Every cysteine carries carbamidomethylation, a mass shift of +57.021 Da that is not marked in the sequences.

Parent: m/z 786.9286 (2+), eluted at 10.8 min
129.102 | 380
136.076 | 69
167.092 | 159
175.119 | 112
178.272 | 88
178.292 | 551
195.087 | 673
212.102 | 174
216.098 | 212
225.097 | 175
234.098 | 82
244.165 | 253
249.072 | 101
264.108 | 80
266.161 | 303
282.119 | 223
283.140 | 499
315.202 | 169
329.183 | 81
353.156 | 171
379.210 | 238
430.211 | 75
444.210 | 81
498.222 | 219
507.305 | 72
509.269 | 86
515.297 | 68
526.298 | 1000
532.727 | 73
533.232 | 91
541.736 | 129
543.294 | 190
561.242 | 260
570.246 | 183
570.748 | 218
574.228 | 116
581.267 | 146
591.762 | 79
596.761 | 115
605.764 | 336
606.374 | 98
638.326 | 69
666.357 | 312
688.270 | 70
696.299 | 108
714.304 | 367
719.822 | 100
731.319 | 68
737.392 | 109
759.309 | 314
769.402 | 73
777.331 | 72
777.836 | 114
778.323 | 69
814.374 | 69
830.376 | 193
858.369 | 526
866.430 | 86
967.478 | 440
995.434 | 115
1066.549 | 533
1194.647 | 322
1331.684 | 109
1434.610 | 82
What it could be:
1. LQHKVTEVFSQTR | 0.99
Modified residues: none
Molecular formula: C69H113N21O21
Monoisotopic mass: 1571.8420 Da
Explained intensity: 20%
Bond coverage: 8 of 12
Protein: Piwi-like protein 1 (Piwil1, Q9JMB7)
Protein's organism: Mus musculus
Ion assignments:
y1+	175.119
b3+	379.210
b4+	507.305
b5+	606.374
y5+	638.326
y11++	666.357
y6+	737.392
y7+	866.430
y8+	967.478
y9+	1066.549
y10+	1194.647
y11+	1331.684
Likely co-fragmented peptide: HGSYENAVHSGALDD (2+, m/z 786.34): b2+ 195.087, y2+ 249.072, b3+ 282.119, b5+ 574.228, b6+ 688.270, y7+ 714.304, b7+ 759.309, b8+ 858.369, b9+ 995.434, y14+ 1434.610

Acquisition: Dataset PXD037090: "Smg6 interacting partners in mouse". The analysed material came from Mus musculus. Conditions of this sample: material: chromatoid body from testis; genotype: Smg6 germ-cell conditional knockout (Ngn3-Cre); extract: DDX4 immunoprecipitation (chromatoid body isolation). Digested with trypsin. Acquired on LTQ Orbitrap Elite with HCD.